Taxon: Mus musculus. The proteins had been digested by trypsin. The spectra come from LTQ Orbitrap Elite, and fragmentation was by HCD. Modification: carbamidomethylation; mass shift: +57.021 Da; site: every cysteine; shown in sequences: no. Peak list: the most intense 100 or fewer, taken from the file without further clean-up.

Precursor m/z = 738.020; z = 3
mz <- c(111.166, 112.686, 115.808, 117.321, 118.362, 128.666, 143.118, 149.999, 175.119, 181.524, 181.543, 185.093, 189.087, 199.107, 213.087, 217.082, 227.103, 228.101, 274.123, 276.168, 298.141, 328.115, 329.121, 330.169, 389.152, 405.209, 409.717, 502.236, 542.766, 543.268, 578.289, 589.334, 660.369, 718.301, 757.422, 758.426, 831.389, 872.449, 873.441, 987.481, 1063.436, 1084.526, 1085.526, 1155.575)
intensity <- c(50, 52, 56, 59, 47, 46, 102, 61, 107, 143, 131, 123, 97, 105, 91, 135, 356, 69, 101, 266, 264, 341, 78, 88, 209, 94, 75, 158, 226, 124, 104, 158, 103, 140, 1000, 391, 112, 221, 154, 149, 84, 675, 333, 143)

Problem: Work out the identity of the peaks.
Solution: 175.119 y1; 185.093 int(PD-CO); 189.087 a2; 199.107 int(PE-CO); 213.087 int(PD); 217.082 b2; 227.103 int(PE); 274.123 int(LC); 276.168 y2; 298.141 int(PEA); 328.115 int(PDD); 329.121 int(PDD) iso1; 330.169 b3; 389.152 int(CLD); 405.209 y3; 502.236 int(LCLD); 542.766 y10++; 543.268 y10++ iso1; 578.289 y11++; 589.334 y5; 660.369 y6; 718.301 b6; 757.422 y7; 758.426 y7 iso1; 831.389 b7; 872.449 y8; 987.481 y9; 1084.526 y10; 1085.526 y10 iso1; 1155.575 y11

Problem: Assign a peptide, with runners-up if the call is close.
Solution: SELCLDLPEAPDDPAALETR
Confidence: very high, 99%